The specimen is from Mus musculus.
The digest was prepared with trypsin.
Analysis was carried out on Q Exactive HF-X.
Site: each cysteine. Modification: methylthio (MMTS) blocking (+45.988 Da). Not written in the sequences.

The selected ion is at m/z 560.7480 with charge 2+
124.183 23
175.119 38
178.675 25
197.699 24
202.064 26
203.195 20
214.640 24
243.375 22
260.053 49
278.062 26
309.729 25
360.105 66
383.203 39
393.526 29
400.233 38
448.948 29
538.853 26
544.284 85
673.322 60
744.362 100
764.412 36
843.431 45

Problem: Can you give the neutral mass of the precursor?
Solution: 1119.481 Da, where the mass equals 2 times (m/z − 1.00728).

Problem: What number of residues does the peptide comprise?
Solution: Number of residues: 10.

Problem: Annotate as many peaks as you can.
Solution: y1 (175.119) | y3 (400.233) | y5 (544.284) | y6 (673.322) | y7 (744.362) | y8 (843.431) | b2 (278.062) | y3-NH3 (383.203) | b2-H2O (260.053) | b3-NH3 (360.105)

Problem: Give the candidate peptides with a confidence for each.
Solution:
* QCVAEGSPQR: 99%